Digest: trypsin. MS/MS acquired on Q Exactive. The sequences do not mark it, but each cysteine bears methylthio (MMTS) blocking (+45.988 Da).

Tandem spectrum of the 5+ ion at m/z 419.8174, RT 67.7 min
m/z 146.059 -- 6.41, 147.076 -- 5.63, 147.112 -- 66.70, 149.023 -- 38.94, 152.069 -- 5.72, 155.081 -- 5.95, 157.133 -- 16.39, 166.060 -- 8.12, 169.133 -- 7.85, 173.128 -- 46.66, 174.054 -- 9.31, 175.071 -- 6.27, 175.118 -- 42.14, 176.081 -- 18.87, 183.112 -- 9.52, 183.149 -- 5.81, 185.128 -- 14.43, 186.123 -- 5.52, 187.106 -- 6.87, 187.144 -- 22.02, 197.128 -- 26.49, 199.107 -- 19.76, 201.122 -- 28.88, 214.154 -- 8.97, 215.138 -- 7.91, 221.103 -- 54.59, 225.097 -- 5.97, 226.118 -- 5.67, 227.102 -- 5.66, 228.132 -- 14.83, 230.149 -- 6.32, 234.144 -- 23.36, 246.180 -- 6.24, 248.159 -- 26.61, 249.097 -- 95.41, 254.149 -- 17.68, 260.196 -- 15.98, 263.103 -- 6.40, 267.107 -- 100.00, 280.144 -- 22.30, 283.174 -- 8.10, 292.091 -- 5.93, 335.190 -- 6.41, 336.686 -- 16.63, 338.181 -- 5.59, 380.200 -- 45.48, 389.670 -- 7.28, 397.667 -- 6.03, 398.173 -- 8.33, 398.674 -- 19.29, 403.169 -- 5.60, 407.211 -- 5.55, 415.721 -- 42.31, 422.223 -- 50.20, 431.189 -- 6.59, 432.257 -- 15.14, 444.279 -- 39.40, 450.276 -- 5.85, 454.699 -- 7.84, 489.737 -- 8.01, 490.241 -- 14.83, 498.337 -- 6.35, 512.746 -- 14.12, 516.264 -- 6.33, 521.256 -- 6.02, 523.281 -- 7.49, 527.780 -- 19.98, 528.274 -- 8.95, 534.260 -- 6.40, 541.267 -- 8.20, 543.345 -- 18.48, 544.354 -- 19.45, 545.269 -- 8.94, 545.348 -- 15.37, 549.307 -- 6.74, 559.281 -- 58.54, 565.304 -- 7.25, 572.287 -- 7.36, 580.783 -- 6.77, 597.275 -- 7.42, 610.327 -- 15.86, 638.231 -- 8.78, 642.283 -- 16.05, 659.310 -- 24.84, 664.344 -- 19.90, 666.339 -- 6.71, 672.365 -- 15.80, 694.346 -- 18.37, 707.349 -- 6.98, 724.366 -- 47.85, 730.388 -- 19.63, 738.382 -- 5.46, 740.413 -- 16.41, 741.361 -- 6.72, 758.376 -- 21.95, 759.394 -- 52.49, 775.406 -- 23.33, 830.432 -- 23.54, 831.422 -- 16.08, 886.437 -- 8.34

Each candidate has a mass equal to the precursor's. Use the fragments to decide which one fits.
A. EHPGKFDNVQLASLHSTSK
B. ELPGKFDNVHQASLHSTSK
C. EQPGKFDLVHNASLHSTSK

It is A, EHPGKFDNVQLASLHSTSK. b and y ions matched to peaks: 16 for A, 12 for B and 13 for C.

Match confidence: 99%
Marked peaks: 147.112 y(1); 234.144 y(2); 335.190 y(3); 422.223 y(4); 559.281 y(5); 280.144 y(5)^2; 672.365 y(6); 336.686 y(6)^2; 759.394 y(7); 380.200 y(7)^2; 830.432 y(8); 415.721 y(8)^2; 516.264 y(14)^3; 610.327 y(17)^3; 267.107 b(2); 512.746 b(9)^2; 541.267 y(5)-H2O; 407.211 y(8)-NH3^2; 527.780 y(10)-NH3^2; 249.097 b(2)-H2O; 403.169 b(4)-H2O; 454.699 b(8)-NH3^2; 283.174 int(PGK); 338.181 int(SLH); 545.269 int(PGKFD); 659.310 int(PGKFDN)